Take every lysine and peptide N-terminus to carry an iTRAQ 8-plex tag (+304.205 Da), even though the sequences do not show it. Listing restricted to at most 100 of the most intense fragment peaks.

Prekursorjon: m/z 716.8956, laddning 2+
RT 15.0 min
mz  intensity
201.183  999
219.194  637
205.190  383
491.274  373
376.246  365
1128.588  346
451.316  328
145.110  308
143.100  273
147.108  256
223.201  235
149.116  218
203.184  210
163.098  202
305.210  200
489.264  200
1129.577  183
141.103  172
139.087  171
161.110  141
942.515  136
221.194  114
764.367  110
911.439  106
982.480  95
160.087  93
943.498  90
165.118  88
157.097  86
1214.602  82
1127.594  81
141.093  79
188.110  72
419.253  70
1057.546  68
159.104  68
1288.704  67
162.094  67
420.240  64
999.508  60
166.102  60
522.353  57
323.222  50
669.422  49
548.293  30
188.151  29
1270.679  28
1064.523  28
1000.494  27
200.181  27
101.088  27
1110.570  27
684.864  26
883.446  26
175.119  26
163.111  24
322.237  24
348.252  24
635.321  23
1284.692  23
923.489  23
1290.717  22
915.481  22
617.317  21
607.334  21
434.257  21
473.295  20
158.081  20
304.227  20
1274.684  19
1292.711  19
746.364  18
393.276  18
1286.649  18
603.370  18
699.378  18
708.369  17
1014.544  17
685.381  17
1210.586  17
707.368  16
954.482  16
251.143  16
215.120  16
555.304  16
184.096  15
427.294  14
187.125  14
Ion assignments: 491.274 = b_2, 376.246 = b_1, 451.316 = y_1, 305.210 = whole tag, 942.515 = y_6, 764.367 = b_5, 911.439 = b_6, 982.480 = b_7, 1057.546 = y_7, 522.353 = y_2, 669.422 = y_3, 548.293 = b_3, 883.446 = a_6, 348.252 = a_1, 635.321 = b_4, 617.317 = b_4-H2O, 607.334 = a_4, 746.364 = b_5-H2O, 708.369 = precursor-NH3^2, 954.482 = a_7
Call: ADGSEFAK (near certain)
Modifications: only the fixed ones; Calculated monoisotopic mass: 1431.7819 Da; Mass error: -3.7 ppm; Source protein: 3-hydroxyisobutyryl-CoA hydrolase (A0A3Q1F8U6); Residues: 259-266; Species: Acanthochromis polyacanthus; Neutral mass: 1431.777 Da

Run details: Sample origin: Acanthochromis polyacanthus. Cleaved with trypsin. Note that the instrument was Q Exactive HF.